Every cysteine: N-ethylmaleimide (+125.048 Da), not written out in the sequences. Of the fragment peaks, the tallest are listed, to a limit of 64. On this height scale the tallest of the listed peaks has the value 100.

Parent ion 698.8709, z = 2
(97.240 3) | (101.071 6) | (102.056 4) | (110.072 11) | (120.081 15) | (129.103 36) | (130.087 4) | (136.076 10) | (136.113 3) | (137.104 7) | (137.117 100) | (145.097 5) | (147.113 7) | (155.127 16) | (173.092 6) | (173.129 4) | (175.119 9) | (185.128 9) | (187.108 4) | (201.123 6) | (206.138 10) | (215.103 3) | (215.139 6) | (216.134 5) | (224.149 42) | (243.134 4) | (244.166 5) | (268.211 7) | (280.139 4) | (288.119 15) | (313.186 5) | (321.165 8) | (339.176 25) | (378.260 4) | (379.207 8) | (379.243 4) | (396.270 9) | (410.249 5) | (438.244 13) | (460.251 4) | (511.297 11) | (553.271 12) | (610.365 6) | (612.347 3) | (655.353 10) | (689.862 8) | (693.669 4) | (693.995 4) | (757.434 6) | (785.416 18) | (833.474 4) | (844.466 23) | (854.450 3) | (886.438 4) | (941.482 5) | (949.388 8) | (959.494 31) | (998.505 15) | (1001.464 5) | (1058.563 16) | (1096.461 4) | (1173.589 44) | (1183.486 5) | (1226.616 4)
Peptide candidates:
1) SK[Label:13C(6)15N(2)]DVDSFVDQLK[Label:13C(6)15N(2)] (very high, 99%)
Modified residues: a heavy SILAC label on K2 and a heavy SILAC label on K12; Formula: C48[13C]12H97N11[15N]4O22; Matched intensity: 64%; Bonds covered: 11 of 11; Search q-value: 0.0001; Order not shown by the fragments: none
Peak annotations:
(97.240 3) "none" | (101.071 6) "imm. Q" | (102.056 4) "none" | (110.072 11) "none" | (120.081 15) "imm. F" | (129.103 36) "none" | (130.087 4) "none" | (136.076 10) "none" | (136.113 3) "none" | (137.104 7) "none" | (137.117 100) "y1-H2O" | (145.097 5) "none" | (147.113 7) "none" | (155.127 16) "y1" | (173.092 6) "none" | (173.129 4) "none" | (175.119 9) "none" | (185.128 9) "none" | (187.108 4) "internal-DV-CO" | (201.123 6) "none" | (206.138 10) "b2-H2O" | (215.103 3) "internal-DV" | (215.139 6) "none" | (216.134 5) "none" | (224.149 42) "b2" | (243.134 4) "none" | (244.166 5) "none" | (268.211 7) "y2" | (280.139 4) "none" | (288.119 15) "none" | (313.186 5) "none" | (321.165 8) "b3-H2O" | (339.176 25) "b3" | (378.260 4) "y3-H2O" | (379.207 8) "none" | (379.243 4) "y3-NH3" | (396.270 9) "y3" | (410.249 5) "a4" | (438.244 13) "b4" | (460.251 4) "none" | (511.297 11) "y4" | (553.271 12) "b5" | (610.365 6) "y5" | (612.347 3) "none" | (655.353 10) "y11^2" | (689.862 8) "precursor-H2O^2" | (693.669 4) "none" | (693.995 4) "none" | (757.434 6) "y6" | (785.416 18) "none" | (833.474 4) "none" | (844.466 23) "y7" | (854.450 3) "none" | (886.438 4) "b8" | (941.482 5) "y8-H2O" | (949.388 8) "none" | (959.494 31) "y8" | (998.505 15) "none" | (1001.464 5) "b9" | (1058.563 16) "y9" | (1096.461 4) "none" | (1173.589 44) "y10" | (1183.486 5) "none" | (1226.616 4) "none"

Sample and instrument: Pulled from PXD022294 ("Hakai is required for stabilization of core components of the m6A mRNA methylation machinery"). Sample source (organism): Drosophila melanogaster. The study asks how the E3 ubiquitin ligase Hakai contributes to the m6A mRNA methyltransferase complex in Drosophila S2R+ cells. Proteome analyses compared Hakai-depleted cells with lacZ dsRNA control cells using SILAC forward and reverse label swaps, and label-free proteomes were acquired for control knockdowns. Sample details: strain: S2R+; material: cells; silac mix: Hakai knockdown (heavy) vs lacZ control knockdown (light), forward. Enzymatic digestion was performed using trypsin. The spectra come from Q Exactive Plus, and fragmentation was by HCD.